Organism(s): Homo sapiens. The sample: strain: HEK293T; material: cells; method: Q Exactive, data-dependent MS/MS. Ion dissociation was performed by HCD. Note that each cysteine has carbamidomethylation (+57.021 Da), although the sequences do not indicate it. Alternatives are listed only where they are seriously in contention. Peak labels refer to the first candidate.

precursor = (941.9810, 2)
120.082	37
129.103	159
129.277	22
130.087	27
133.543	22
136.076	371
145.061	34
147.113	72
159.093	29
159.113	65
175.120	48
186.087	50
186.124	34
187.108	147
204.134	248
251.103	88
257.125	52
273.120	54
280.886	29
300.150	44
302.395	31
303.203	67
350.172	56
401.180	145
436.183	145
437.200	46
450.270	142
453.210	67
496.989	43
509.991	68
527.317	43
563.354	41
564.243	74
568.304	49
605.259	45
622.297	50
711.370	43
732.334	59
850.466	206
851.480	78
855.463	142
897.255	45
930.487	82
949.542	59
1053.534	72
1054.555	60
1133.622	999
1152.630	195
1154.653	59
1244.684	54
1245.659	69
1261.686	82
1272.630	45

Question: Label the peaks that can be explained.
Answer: 147.113 (y1 +K), 204.134 (y2 +G), 303.203 (y3 +V), 450.270 (y4 +F), 563.354 (y5 +I), 850.466 (y8 +GTE), 949.542 (y9 +V), 1133.622 (y11 +PS), 1261.686 (y12 +Q), 187.108 (b2 +SV), 350.172 (b3 +Y), 437.200 (b4 +S), 129.103 (y1-H2O), 130.087 (y1-NH3), 186.124 (y2-H2O), 605.259 (b6-NH3), 732.334 (b7-H2O), 159.113 (a2), 145.061 (internal SG), 186.087 (internal GQ), 251.103 (internal YS), 257.125 (internal QQ), 273.120 (internal SGQ), 401.180 (internal SGQQ), 436.183 (internal YSGQ), 120.082 (Imm-F), 136.076 (Imm-Y)

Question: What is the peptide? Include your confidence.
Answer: SVYSGQQPSVGTEIFVGK [very high]

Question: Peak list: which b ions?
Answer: b2, b3 and b4.

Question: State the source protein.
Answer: Heterogeneous nuclear ribonucleoprotein Q (SYNCRIP, O60506), residues 151 to 168.

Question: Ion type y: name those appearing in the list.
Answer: y1, y2, y3, y4, y5, y8, y9, y11 and y12.

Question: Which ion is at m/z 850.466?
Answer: The peak at m/z 850.466 is the ion y8, which here means the last 8 residues (GTEIFVGK), charge 1+.